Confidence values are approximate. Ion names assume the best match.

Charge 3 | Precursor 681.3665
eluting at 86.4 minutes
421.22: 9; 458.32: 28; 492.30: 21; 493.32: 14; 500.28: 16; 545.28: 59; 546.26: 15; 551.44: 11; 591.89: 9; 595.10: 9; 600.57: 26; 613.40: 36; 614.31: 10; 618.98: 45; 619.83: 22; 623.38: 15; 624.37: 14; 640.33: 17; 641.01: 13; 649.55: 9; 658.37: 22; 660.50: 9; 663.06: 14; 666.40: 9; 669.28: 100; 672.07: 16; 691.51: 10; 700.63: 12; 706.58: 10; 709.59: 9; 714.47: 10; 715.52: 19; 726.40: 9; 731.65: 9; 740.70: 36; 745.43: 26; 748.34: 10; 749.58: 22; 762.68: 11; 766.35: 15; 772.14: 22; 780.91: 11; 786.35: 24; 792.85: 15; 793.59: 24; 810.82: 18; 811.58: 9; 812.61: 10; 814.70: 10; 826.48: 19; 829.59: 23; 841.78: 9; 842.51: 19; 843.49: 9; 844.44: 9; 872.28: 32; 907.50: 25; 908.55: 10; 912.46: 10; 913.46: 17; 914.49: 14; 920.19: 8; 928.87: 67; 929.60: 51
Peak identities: 458.32 y4, 545.28 y5, 658.37 y6, 745.43 y7, 715.52 y14++, 772.14 y15++, 500.28 b5, 613.40 b6, 714.47 b7, 842.51 b8, 929.60 b9, 649.55 b13++, 749.58 b15++, 912.46 b9-NH3, 740.70 b15-H2O++, 640.33 y6-H2O or b13-H2O++, 546.26 y5 13C, 614.31 b6 13C, 843.49 b8 13C
Top candidate: TGEIVLTQSPGTLSLSPGER [90%]
Elemental formula: C87H148N24O32
Intensity explained: 35%
Bond coverage: 9 of 19
Source protein: Immunoglobulin kappa variable 3-20 (IGKV3-20, P01619)
Organism: Homo sapiens
Order not shown by the fragments: T1-V5, P10-L13, P17-R20

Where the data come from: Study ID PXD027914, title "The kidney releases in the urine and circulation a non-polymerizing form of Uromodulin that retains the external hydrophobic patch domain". Source species: Homo sapiens. Conditions of this sample: method: Orbitrap Fusion Lumos, trypsin digest, CID. Protease used: trypsin. The data were collected using CID fragmentation. MS2 resolution: low (0.5 m/z tolerance).